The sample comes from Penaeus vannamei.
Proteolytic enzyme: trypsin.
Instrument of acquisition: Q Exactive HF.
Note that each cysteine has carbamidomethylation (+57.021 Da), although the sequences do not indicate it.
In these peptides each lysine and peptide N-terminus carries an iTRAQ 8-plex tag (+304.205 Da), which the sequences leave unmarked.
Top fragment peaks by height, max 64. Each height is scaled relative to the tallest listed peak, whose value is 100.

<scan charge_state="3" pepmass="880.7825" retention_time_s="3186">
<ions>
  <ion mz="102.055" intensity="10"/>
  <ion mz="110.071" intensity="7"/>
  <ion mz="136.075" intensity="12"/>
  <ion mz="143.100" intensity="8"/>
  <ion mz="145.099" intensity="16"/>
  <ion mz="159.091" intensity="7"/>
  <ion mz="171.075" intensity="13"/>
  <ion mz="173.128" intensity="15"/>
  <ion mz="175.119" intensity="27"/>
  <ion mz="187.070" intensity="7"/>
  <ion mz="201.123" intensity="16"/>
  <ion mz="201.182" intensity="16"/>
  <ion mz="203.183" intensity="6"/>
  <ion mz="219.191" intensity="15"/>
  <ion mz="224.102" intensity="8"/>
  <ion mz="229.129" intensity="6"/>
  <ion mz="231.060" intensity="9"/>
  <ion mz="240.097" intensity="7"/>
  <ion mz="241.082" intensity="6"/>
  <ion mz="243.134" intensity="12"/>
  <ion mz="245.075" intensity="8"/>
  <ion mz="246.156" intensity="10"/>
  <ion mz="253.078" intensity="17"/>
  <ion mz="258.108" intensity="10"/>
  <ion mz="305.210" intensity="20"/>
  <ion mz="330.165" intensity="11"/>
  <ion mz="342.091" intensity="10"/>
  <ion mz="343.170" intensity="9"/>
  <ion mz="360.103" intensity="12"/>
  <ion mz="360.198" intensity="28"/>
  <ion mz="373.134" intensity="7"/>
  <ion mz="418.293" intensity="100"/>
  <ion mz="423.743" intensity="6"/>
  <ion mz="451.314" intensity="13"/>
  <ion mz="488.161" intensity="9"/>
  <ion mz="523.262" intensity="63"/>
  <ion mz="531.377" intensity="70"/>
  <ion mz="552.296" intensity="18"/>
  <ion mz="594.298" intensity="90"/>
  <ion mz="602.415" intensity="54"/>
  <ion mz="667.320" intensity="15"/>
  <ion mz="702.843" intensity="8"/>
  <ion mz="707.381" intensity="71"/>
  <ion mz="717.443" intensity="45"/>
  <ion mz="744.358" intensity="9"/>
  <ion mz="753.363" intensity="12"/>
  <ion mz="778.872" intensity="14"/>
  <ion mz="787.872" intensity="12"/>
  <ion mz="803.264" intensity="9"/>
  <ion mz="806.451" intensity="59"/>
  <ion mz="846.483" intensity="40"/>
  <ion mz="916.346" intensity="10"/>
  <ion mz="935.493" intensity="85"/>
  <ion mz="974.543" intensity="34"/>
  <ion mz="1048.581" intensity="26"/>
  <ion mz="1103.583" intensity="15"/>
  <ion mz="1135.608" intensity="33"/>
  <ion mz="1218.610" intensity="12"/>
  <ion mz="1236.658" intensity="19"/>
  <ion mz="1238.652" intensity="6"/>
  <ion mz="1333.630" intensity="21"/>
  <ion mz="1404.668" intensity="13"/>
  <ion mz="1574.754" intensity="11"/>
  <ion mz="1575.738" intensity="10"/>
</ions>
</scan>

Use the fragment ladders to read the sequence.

Charge 3+ and m/z 880.7825 put the neutral mass of the precursor at 2639.326 Da.

y ladder as read from the C-terminus, with water plus a proton (19.018) as the base:
y1 175.119: +156.101 = R
y2 246.156: +71.037 = A
y3 360.198: +114.042 = N
y4 523.262: +163.064 = Y
y5 594.298: +71.036 = A
y6 707.381: +113.083 = L/I
y7 806.451: +99.070 = V
y8 935.493: +129.042 = E
y9 1048.581: +113.088 = L/I
y10 1135.608: +87.027 = S
y11 1236.658: +101.050 = T
Last y ion to whole peptide (MH+): 1403.67 = a gap, left open

b ladder, starting at 1.007 for a proton, read from the N-terminus:
b1 418.293: +417.286 = L/I with the terminal +304.21
b2 531.377: +113.084 = L/I
b3 602.415: +71.038 = A
b4 717.443: +115.028 = D
b5 846.483: +129.040 = E
b6 974.543: +128.060 = Q
b7 1103.583: +129.040 = E
b8 1218.610: +115.027 = D
b9 1333.630: +115.020 = D
b10 1404.668: +71.038 = A

Spectrum assigned to LLADEQEDDATSIEVLAYNAR (calc. 2639.323 Da). The steps do not tell L from I, so the letters chosen there are not shown by the ladders.

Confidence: near certain
Peak labels:
102.055: E immonium
136.075: Y immonium
173.128: SI-CO internal
175.119: y1
187.070: AD internal
201.123: SI internal
229.129: y2-NH3
231.060: DD internal
240.097: EQ-H2O internal
243.134: IE internal
245.075: DE internal
246.156: y2
258.108: EQ internal
305.210: intact tag
330.165: SIE internal
342.091: EDD-H2O internal
343.170: y3-NH3
360.103: EDD internal
360.198: y3
373.134: DEQ internal
418.293: b1
488.161: QEDD internal
523.262: y4
531.377: b2
594.298: y5
602.415: b3
707.381: y6
717.443: b4
806.451: y7
846.483: b5
935.493: y8
974.543: b6
1048.581: y9
1103.583: b7
1135.608: y10
1218.610: b8
1236.658: y11
1333.630: b9
1404.668: b10
1574.754: b12-H2O
1575.738: b12-NH3